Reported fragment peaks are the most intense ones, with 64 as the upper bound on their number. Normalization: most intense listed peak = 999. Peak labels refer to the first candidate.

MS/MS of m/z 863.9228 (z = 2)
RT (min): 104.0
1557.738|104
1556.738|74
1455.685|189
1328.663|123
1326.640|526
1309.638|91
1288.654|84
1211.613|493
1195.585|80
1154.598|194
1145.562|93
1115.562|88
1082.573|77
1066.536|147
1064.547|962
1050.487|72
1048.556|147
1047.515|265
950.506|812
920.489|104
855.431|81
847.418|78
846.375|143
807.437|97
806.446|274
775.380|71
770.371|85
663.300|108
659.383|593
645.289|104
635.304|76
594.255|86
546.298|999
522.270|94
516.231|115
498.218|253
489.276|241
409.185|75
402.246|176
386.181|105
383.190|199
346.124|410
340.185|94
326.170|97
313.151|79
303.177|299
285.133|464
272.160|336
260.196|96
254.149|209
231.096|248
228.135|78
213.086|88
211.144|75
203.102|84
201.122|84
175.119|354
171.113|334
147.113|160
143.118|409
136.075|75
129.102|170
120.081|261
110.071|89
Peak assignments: [(546.298, "y5"), (1064.547, "y10"), (950.506, "y9"), (659.383, "y6"), (1326.640, "y12"), (1211.613, "y11"), (346.124, "internal TED"), (143.118, "a2"), (175.119, "y1"), (272.160, "b3"), (171.113, "b2"), (303.177, "y2"), (806.446, "y7"), (1047.515, "y10-NH3"), (120.081, "F immonium"), (498.218, "b5-H2O"), (231.096, "internal TE"), (489.276, "y4"), (254.149, "b3-H2O"), (383.190, "b4-H2O"), (1455.685, "y13"), (402.246, "y3"), (516.231, "b5"), (663.300, "b6"), (645.289, "b6-H2O"), (1557.738, "y14 isotope"), (213.086, "internal TE-H2O"), (203.102, "internal TE-CO"), (228.135, "internal VQ"), (635.304, "a6"), (1556.738, "y14")]
Candidate: GLTEDFNSGFLGSVQR - tentative, 50%; else GITEDFNSGFLGSVQR - tentative, 50%

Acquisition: Proteins were cut into peptides with trypsin. These are HCD spectra acquired on Orbitrap Exploris 480.